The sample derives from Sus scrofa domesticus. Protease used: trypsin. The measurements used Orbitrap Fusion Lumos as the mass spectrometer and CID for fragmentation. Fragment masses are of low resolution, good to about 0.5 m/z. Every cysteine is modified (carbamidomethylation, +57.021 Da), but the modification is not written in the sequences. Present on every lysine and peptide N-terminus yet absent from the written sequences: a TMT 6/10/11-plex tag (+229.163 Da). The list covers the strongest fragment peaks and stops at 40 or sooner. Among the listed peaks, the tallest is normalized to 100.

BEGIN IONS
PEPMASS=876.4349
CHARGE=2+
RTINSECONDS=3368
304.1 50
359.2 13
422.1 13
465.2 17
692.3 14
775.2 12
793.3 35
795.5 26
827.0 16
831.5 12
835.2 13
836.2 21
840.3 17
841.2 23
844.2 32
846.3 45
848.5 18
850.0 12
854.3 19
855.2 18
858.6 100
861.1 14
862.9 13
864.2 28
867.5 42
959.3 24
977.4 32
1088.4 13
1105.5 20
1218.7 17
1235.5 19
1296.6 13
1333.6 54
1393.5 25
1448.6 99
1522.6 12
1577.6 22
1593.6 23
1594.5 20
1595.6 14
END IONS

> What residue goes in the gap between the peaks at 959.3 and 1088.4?
Taking the difference yields 129.1, in agreement with glutamate (E), residue mass 129.0.

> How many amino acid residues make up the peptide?
It contains 13 residues.

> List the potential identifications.
EGTFEAIQLDDER, probability 0.99

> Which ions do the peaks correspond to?
304.1 [y2] | 959.3 [y8] | 1088.4 [y9] | 1235.5 [y10] | 1393.5 [y12] | 359.2 [b1] | 793.3 [b5] | 864.2 [b6] | 977.4 [b7] | 1105.5 [b8] | 1218.7 [b9] | 1333.6 [b10] | 1448.6 [b11] | 1577.6 [b12] | 846.3 [b6-H2O] | 836.2 [a6] | 775.2 [y6 or b5-H2O] | 867.5 [prec-H2O(2+)]

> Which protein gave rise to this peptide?
VWFA domain-containing protein (A0A8D0MCD5), residues 722 to 734; the same sequence is also encoded elsewhere (other genes: 12).

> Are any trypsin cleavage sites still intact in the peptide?
No.

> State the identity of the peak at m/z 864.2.
What appears at m/z 864.2 is b6, namely the first 6 residues (EGTFEA), charge 1+.

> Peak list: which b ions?
b1, b5, b6, b7, b8, b9, b10, b11 and b12.